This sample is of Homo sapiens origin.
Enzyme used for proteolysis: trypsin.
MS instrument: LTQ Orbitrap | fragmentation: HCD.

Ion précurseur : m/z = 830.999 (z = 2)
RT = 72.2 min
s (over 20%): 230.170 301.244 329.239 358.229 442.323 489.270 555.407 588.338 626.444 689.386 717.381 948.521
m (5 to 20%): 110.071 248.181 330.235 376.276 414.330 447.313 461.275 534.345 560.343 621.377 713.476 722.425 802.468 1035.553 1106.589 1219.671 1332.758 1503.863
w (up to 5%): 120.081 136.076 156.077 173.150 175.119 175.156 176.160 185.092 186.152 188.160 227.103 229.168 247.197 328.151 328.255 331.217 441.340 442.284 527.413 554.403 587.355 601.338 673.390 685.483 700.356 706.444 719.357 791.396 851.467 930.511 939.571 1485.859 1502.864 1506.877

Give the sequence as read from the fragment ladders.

The precursor is at m/z 830.999, its charge is 2+, and its neutral mass is 1659.983 Da.

y ions read from the C-terminal end; the starting point is water plus a proton (19.018):
y1 376.276: +357.258 = K(+229.16)
y2 447.313: +71.037 = A
y3 534.345: +87.032 = S
y4 621.377: +87.032 = S
y5 722.425: +101.048 = T
y6 851.467: +129.042 = E
y7 948.521: +97.054 = P
y8 1035.553: +87.032 = S
y9 1106.589: +71.036 = A
y10 1219.671: +113.082 = L/I
y11 1332.758: +113.087 = L/I
Remainder from the last y ion to MH+: 328.23 = V with the terminal +229.16

Stepping through the b ions from the N-terminus, beginning from a proton (1.007):
b1 329.239: +328.232 = V with the terminal +229.16
b2 442.323: +113.084 = L/I
b3 555.407: +113.084 = L/I
b4 626.444: +71.037 = A
b5 713.476: +87.032 = S
b7 939.571: +226.095 = possibly E + P (order not shown)

Assigned peptide (+229.16)-VILASPETSSAK(+229.16), theoretical mass 1659.981 Da. The masses do not tell L from I, so that choice is not read from the ladders.

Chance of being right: 0.99
Peak assignments: 230.170: cleaved tag, 301.244: a1, 328.151: int(PET), 329.239: b1, 376.276: y1, 414.330: a2, 442.323: b2, 447.313: y2, 527.413: a3, 534.345: y3, 555.407: b3, 601.338: y10-H2O^2+, 621.377: y4, 626.444: b4, 685.483: a5, 713.476: b5, 722.425: y5, 851.467: y6, 930.511: y7-H2O, 939.571: b7, 948.521: y7, 1035.553: y8, 1106.589: y9, 1219.671: y10, 1332.758: y11